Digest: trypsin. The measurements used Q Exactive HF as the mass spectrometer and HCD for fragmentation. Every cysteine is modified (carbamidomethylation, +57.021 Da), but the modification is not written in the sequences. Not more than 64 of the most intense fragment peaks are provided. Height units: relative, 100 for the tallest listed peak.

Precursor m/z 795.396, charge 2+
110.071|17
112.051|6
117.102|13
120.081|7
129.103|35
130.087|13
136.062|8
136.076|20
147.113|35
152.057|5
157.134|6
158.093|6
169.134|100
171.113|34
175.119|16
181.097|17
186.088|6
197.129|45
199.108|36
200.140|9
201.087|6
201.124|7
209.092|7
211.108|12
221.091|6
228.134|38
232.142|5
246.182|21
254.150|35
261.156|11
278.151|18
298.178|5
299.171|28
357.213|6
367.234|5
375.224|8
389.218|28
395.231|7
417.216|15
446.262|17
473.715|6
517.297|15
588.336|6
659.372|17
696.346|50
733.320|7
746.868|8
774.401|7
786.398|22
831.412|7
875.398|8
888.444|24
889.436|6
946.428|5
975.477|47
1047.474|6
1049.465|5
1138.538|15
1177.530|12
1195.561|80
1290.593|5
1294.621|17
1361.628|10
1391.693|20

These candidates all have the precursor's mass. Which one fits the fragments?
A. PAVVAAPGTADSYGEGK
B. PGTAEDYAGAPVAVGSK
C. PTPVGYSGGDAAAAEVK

(C)

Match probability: 99%
Fragment matches: 129.103 is y1-H2O | 130.087 is y1-NH3 | 136.076 is immonium Y | 147.113 is y1 | 169.134 is internal-PV-CO | 171.113 is a2 | 181.097 is b2-H2O | 197.129 is internal-PV | 199.108 is b2 | 201.087 is internal-AE | 221.091 is internal-GY | 246.182 is y2 | 254.150 is internal-PVG | 278.151 is b3-H2O | 298.178 is internal-TPV | 357.213 is y3-H2O | 367.234 is a4 | 375.224 is y3 | 395.231 is b4 | 417.216 is internal-PVGY | 446.262 is y4 | 517.297 is y5 | 588.336 is y6 | 659.372 is y7 | 696.346 is y15++ | 746.868 is y16++ | 774.401 is y8 | 888.444 is y10 | 975.477 is y11 | 1138.538 is y12 | 1195.561 is y13 | 1294.621 is y14 | 1391.693 is y15